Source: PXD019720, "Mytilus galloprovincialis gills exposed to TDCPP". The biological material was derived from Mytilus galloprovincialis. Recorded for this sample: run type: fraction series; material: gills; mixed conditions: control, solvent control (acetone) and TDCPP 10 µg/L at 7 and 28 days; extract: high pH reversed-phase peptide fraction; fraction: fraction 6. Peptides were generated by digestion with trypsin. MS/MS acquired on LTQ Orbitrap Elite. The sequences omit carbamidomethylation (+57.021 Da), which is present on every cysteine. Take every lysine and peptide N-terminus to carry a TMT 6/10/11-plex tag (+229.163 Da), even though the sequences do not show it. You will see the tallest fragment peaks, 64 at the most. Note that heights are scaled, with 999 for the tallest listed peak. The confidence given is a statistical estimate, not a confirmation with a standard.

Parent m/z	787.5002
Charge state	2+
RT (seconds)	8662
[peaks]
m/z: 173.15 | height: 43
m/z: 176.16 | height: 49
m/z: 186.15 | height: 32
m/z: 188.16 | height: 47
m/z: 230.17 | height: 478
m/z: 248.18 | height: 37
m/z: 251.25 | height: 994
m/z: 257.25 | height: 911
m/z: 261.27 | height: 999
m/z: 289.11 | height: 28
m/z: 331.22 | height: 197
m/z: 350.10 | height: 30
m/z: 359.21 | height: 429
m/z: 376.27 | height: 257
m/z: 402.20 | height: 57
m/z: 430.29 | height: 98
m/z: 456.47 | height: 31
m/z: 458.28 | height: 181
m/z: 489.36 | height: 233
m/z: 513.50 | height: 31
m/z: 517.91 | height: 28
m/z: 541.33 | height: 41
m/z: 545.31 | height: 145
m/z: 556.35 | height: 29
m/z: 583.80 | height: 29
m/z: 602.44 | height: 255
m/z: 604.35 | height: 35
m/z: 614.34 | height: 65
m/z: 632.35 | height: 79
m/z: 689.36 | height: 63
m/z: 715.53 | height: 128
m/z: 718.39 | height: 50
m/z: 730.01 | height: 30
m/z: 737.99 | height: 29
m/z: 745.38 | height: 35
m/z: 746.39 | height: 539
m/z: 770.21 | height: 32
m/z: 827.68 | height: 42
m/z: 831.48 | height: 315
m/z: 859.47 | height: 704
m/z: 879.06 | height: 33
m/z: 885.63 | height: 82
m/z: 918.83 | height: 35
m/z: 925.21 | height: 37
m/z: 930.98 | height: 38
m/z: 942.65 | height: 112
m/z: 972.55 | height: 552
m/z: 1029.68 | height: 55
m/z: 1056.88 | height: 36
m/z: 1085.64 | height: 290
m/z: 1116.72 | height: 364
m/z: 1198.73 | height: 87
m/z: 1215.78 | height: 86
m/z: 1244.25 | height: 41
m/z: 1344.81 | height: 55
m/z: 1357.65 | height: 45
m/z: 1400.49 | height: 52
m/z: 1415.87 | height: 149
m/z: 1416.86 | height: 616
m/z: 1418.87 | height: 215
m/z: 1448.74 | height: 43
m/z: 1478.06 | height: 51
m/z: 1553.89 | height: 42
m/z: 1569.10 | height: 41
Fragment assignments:
mz,ion
376.27,y1
489.36,y2
602.44,y3
715.53,y4
885.63,y6
942.65,y7
1029.68,y8
1116.72,y9
1215.78,y10
359.21,b1
458.28,b2
545.31,b3
632.35,b4
689.36,b5
746.39,b6
859.47,b7
972.55,b8
1085.64,b9
1198.73,b10
614.34,b4-H2O
331.22,a1
430.29,a2
604.35,a4
718.39,a6
831.48,a7
289.11,int(SSGG)
230.17,intact tag
Possible peptides:
1. EVSSGGIILLK | 99%
Formula: C66[13C]8H130N14[15N]2O20
Calculated monoisotopic mass: 1572.9856 Da
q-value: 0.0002
Protein match: 26S proteasome regulatory subunit N2 (MGAL_10B062801, A0A8B6GSK5)
Stretches of unproven order: none